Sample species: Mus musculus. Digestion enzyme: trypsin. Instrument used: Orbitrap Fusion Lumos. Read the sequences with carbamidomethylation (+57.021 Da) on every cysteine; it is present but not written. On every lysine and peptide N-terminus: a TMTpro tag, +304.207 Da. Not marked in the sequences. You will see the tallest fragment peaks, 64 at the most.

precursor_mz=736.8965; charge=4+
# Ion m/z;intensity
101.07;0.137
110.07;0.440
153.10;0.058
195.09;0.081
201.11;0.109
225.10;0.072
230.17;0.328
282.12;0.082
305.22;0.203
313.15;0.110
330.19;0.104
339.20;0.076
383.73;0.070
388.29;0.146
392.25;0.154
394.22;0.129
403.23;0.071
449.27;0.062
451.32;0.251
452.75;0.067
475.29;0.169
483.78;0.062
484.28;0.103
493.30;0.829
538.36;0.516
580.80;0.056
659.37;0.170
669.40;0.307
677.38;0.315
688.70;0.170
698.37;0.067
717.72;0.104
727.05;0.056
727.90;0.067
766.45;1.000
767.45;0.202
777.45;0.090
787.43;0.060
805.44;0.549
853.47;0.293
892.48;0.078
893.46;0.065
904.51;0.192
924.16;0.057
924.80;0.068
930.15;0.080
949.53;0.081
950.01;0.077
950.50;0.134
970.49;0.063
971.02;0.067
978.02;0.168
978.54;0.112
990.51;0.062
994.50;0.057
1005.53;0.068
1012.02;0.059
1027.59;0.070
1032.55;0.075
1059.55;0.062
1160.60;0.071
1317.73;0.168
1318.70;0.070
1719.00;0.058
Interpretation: STPSQVTSEEKDGHSPMSK, almost certain
Modifications: only the fixed ones; Chemical formula: C106[13C]21H209N27[15N]6O43S; Theoretical neutral mass: 2943.5429 Da; Intensity explained: 64%; Bonds covered: 11 of 18; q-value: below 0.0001; Source protein: Microtubule-associated protein 1A (Map1a, Q9QYR6); Residues: 2623-2641; Species: Mus musculus; Residues the ladder does not order: P3-S4, T7-G13
Fragment matches:
101.07 immonium Q
110.07 immonium H
195.09 internal GH
225.10 internal HS
282.12 internal GHS
305.22 intact tag
313.15 internal PSQ
383.73 y4^2
392.25 b1
451.32 y1
475.29 b2-H2O
493.30 b2
538.36 y2
659.37 b4-H2O
669.40 y3
677.38 b4
727.05 b15^3
766.45 y4
777.45 a5
787.43 b5-H2O
805.44 b5
853.47 y5
904.51 b6
978.02 b13^2
1012.02 y13-H2O^2